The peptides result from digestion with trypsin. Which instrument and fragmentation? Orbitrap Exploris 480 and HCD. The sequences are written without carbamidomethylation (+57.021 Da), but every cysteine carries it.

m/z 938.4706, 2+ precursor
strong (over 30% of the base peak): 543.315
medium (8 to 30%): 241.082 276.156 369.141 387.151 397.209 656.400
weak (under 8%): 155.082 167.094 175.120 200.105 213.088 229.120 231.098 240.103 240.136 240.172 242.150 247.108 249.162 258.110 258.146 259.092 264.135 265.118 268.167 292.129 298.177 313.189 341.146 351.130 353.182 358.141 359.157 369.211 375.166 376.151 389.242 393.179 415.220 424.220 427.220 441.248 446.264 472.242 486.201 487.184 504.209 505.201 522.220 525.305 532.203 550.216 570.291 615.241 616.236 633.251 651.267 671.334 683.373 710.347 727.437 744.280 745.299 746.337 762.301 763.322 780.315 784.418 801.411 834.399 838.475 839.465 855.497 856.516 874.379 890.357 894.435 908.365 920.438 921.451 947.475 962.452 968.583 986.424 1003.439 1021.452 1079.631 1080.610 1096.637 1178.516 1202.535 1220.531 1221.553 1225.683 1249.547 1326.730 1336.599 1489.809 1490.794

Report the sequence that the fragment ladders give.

The precursor m/z of 938.4706 at charge 2+ translates to a neutral mass of 1874.927 Da.

The y series goes from the C-terminus, and its starting value is water plus a proton (19.018):
y2 276.156: +257.138 = a gap that fits E + K, or R + T (order open)
y3 389.242: +113.086 = L/I
y4 446.264: +57.022 = G
y5 543.315: +97.051 = P
y6 656.400: +113.085 = L/I
y7 727.437: +71.037 = A
y8 855.497: +128.060 = Q
y9 968.583: +113.086 = L/I
y10 1096.637: +128.054 = Q
y11 1225.683: +129.046 = E
y12 1326.730: +101.047 = T
y13 1489.809: +163.079 = Y
Mass difference, last y ion to MH+: 386.12 = a gap that this step does not resolve

Series: b; read from: N-terminus; start: a proton (1.007):
b2 259.092: +258.085 = a gap consistent with E + E
b3 387.151: +128.059 = Q
b4 550.216: +163.065 = Y
b5 651.267: +101.051 = T
b6 780.315: +129.048 = E
b7 908.365: +128.050 = Q
b8 1021.452: +113.087 = L/I

The steps fix [258.085 Da]QYTEQLQALPGL[257.138 Da], where a mass stands for residues that they leave open. Each L may be isoleucine.

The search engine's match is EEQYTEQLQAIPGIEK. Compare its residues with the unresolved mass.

258.085 = EE (calculated 258.085)
257.138 = EK (calculated 257.138)
Total: 1874.926 Da calculated, 1874.927 Da from the precursor.

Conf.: almost certain, 99%
Fragment assignments:
* 543.315 = y(5)
* 369.141 = b(3)-H2O
* 397.209 = PGIE internal
* 387.151 = b(3)
* 656.400 = y(6)
* 276.156 = y(2)
* 241.082 = b(2)-H2O
* 258.146 = y(2)-H2O
* 727.437 = y(7)
* 968.583 = y(9)
* 855.497 = y(8)
* 258.110 = EQ internal
* 633.251 = b(5)-H2O
* 525.305 = y(5)-H2O
* 268.167 = IPG internal
* 1326.730 = y(12)
* 446.264 = y(4)
* 231.098 = a(2)
* 359.157 = a(3)
* 155.082 = PG internal
* 259.092 = b(2)
* 1225.683 = y(11)
* 838.475 = y(8)-NH3
* 264.135 = QY-CO internal
* 522.220 = a(4)
* 1096.637 = y(10)
* 1003.439 = b(8)-H2O
* 550.216 = b(4)
* 313.189 = LQA internal
* 532.203 = b(4)-H2O
* 247.108 = YT-H2O internal
* 292.129 = QY internal
* 762.301 = b(6)-H2O
* 441.248 = QLQA internal
* 651.267 = b(5)
* 1202.535 = b(10)-H2O
* 1489.809 = y(13)
* 1021.452 = b(8)
* 389.242 = y(3)
* 265.118 = YT internal
* 375.166 = QYT-H2O internal
* 242.150 = QL internal
* 908.365 = b(7)
* 393.179 = QYT internal
* 780.315 = b(6)
* 890.357 = b(7)-H2O
* 472.242 = TEQL internal
* 200.105 = QA internal